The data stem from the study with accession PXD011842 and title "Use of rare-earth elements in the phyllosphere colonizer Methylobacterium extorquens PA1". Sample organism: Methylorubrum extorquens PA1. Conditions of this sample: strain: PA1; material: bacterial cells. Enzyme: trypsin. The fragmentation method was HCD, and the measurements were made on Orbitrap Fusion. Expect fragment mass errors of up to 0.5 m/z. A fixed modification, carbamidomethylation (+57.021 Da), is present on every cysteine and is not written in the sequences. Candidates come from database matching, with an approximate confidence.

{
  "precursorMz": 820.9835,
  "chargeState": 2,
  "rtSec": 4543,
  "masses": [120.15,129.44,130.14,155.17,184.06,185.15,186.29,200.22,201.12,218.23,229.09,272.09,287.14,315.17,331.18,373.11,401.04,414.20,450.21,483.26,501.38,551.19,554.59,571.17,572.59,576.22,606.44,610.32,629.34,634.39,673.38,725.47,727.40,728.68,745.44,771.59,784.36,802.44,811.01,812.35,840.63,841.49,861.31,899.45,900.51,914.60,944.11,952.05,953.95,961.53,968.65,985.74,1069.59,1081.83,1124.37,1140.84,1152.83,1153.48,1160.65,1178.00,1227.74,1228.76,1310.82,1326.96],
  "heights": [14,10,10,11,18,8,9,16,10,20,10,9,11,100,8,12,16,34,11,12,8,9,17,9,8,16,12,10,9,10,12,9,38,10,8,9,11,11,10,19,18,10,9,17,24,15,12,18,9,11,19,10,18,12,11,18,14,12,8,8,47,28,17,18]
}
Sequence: (carb)-SALVSATKLPEAVIAK, probability 0.90
PTMs: carbamylation on the N-terminus
Molecular formula: C73H129N19O23
Monoisotopic mass: 1639.9509 Da
Share of listed intensity explained: 54%
Cleavages seen: 8 of 15
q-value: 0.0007
Precursor neutral mass: 1639.952 Da
Order not shown by the fragments: S1-L3, S5-A6, P10-V13, A15-K16
Marked peaks:
b3: 315.17
y12: 1227.74
y7: 727.40
b4: 414.20
y12 iso1: 1228.76
y2: 218.23
precursor-H2O²⁺: 812.35
y9: 968.65
y11 or b11: 1140.84
b2-H2O: 184.06
y10: 1069.59
y8: 840.63
y13: 1326.96
b13: 1310.82
y2-H2O: 200.22
b9: 914.60
b5-H2O or y5-H2O: 483.26
b7: 673.38
a3: 287.14
y8 iso1: 841.49
y1-NH3: 130.14
y11²⁺ or b11²⁺: 571.17
b6: 572.59
y3: 331.18
b5 or y5: 501.38